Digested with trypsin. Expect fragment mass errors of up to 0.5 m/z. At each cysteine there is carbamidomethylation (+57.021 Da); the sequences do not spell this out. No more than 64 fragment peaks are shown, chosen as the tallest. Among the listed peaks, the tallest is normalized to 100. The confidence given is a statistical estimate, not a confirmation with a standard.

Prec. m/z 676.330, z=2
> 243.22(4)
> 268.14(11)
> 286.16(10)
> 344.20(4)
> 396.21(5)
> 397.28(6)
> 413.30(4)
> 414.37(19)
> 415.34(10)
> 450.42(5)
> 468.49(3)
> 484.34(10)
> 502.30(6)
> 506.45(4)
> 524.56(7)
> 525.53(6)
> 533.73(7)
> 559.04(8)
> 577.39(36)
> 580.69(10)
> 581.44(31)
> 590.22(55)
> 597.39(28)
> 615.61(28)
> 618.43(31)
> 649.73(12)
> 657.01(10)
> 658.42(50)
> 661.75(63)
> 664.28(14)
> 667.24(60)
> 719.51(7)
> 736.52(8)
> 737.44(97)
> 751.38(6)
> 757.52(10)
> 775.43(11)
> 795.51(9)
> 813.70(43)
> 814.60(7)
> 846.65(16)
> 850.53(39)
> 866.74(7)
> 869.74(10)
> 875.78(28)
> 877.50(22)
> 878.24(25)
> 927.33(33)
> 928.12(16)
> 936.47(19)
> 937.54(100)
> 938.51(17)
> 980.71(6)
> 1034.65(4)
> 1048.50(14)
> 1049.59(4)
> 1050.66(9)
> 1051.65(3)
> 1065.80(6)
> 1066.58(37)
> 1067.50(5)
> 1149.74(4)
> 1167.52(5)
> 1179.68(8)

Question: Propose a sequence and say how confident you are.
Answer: ATLESLCYQTR[+10.0083]
Probability correct: 99%

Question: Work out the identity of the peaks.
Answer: 414.37 [y3] | 577.39 [y4] | 737.44 [y5] | 850.53 [y6] | 937.54 [y7] | 1066.58 [y8] | 1179.68 [y9] | 590.22 [y9^2] | 415.34 [b4] | 502.30 [b5] | 775.43 [b7] | 1167.52 [b10] | 396.21 [y3-18] | 719.51 [y5-18] | 484.34 [b5-18] | 597.39 [b6-18] | 757.52 [b7-18] | 1149.74 [b10-18] | 268.14 [b3-18 or y2-18] | 286.16 [y2 or b3] | 1048.50 [b9-18 or y8-18] | 667.24 [p-18^2] | 1067.50 [y8 13C]

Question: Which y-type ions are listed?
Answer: y3, y4, y5, y6, y7, y8 and y9.

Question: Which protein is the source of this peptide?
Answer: Glycerol kinase (glpK, A6QGJ8), residues 378 to 388.

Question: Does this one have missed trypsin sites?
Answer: No missed cleavages.

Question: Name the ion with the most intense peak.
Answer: m/z 937.54 corresponds to y7, i.e. the last 7 residues (SLCYQTR), charge 1+.